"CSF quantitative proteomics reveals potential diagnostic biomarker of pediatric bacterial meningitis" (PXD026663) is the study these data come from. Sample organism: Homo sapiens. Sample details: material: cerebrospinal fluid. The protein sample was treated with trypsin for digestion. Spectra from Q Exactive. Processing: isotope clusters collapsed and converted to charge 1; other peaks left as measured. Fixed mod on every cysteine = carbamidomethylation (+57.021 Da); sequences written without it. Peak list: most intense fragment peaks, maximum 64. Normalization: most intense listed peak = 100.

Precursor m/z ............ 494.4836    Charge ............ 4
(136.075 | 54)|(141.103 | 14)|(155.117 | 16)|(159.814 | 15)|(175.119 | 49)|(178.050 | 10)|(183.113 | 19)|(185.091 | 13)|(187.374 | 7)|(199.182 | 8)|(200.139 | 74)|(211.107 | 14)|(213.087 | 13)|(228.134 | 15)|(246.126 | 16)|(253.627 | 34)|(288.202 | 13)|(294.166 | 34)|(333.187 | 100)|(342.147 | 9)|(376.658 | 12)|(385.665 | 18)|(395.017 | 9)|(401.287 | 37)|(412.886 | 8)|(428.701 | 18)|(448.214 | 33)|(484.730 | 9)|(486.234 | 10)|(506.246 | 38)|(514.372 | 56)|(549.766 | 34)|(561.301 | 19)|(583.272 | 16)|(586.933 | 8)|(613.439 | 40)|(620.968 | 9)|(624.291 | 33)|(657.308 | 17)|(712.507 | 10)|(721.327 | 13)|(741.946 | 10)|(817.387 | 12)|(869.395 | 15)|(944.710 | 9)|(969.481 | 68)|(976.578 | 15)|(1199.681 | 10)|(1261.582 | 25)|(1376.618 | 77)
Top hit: no peptide assigned